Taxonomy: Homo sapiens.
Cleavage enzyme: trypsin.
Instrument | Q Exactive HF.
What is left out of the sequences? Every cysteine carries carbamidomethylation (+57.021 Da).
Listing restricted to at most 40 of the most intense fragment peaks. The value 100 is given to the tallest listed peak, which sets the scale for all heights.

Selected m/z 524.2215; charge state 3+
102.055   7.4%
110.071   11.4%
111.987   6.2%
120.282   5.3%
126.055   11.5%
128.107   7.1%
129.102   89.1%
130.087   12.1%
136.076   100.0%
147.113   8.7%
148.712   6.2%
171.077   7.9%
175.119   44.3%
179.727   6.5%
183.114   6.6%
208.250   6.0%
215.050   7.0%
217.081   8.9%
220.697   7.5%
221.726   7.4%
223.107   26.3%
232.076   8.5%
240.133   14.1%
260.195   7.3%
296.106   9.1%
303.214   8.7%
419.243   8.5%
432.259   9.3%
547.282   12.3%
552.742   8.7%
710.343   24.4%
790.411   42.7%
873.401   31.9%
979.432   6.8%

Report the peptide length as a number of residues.
Residue count: 12.

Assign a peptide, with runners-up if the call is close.
- ESSYACYYDEKR (very high, 99%)

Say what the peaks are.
[(175.119, "y1 +R"), (303.214, "y2 +K"), (432.259, "y3 +E"), (547.282, "y4 +D"), (710.343, "y5 +Y"), (873.401, "y6 +Y"), (552.742, "y8++ +AC"), (217.081, "b2 +ES"), (102.055, "a1"), (232.076, "internal AC"), (136.076, "immonium Y")]

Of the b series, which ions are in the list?
b2.

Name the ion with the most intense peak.
That peak, m/z 136.076, is immonium Y: the immonium ion of tyrosine.